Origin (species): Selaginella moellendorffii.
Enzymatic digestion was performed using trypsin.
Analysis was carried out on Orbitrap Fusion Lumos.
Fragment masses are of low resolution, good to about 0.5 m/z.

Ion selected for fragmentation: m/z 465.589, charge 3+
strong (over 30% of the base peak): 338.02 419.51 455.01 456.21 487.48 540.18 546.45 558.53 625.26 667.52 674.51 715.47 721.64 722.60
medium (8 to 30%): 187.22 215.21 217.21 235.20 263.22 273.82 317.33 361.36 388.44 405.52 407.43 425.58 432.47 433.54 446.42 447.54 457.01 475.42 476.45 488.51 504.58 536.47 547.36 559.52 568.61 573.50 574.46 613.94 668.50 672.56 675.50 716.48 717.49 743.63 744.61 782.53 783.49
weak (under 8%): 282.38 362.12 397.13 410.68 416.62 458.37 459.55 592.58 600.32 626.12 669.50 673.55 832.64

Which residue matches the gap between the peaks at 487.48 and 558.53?
Gap of 71.05 observed, consistent with residue mass 71.04 for alanine (A).

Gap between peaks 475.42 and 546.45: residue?
The residue mass of alanine (A) is 71.04, which matches the gap of 71.03.

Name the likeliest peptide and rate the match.
RGGGFAQYAVAGIK
Probability correct: 0.99
Other possibilities: n/a

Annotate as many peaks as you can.
y3	317.33
y4	388.44
y5	487.48
y6	558.53
y7	721.64
y7 2+	361.36
y8 2+	425.58
b5	475.42
b6	546.45
b6 2+	273.82
b7	674.51
b7 2+	338.02
b8 2+	419.51
b9 2+	455.01
b10 2+	504.58
b11 2+	540.18
b12 2+	568.61
b13 2+	625.26
y8-NH3	832.64
b5-NH3	458.37
b5 13C	476.45
y5 13C	488.51
b6 13C	547.36
y6 13C	559.52
b7 13C	675.50
y7 13C	722.60

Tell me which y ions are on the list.
y3, y4, y5, y6, y7 and y8.

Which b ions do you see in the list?
b5, b6, b7, b8, b9, b10, b11, b12 and b13.

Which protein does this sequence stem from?
Enoyl reductase (ER) domain-containing protein (SELMODRAFT_103453, D8RX79), residues 97 to 110; the same sequence is also encoded elsewhere (other genes: 1).